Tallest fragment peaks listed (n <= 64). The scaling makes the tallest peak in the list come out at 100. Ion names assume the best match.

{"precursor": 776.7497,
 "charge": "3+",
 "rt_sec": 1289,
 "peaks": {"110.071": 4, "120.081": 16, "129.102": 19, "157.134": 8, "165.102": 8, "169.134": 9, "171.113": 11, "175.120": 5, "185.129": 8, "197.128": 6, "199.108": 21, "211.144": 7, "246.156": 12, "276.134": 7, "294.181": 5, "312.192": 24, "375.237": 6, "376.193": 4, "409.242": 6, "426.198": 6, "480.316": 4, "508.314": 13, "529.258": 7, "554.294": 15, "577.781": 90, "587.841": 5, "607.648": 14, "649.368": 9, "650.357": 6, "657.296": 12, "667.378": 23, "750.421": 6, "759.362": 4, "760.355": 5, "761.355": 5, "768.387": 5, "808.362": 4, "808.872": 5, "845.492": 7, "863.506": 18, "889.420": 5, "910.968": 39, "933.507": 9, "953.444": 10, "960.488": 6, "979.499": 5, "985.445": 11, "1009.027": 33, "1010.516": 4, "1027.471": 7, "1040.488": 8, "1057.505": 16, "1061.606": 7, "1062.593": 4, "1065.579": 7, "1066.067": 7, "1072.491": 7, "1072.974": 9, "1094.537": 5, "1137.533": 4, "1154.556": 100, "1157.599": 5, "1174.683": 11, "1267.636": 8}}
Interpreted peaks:
mz,ion
175.120,y1
376.193,y4
761.355,y7
889.420,y8
1057.505,y10
529.258,y10^2+
1154.556,y11
577.781,y11^2+
1267.636,y12
910.968,y17^2+
1009.027,y19^2+
1065.579,y20^2+
199.108,b2
312.192,b3
409.242,b4
508.314,b5
933.507,b9
1061.606,b10
1174.683,b11
587.841,b11^2+
1040.488,y10-17
1137.533,y11-17
294.181,b3-18
171.113,a2
480.316,a5
169.134,int PV-28
197.128,int PV
211.144,int PL
426.198,int PEAQ
554.294,int PEAQK
667.378,int PEAQKI
ID: TPLPVPEAQKIPPAQQQESGGR, probability 99%
Modified residues: none | Calculated mass: 2327.2234 Da | Mass error: +1.7 ppm | From protein: ErfK/YbiS/YcfS/YnhG family protein (Amuc_0820, B2UQB8) | Protein positions: 220-241 | Protein's organism: Akkermansia muciniphila | Precursor neutral mass: 2327.227 Da

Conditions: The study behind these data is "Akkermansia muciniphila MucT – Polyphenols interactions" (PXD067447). Origin (species): Akkermansia muciniphila ATCC BAA-835. Proteins were cut into peptides with trypsin. Acquired on Orbitrap Exploris 480 with HCD.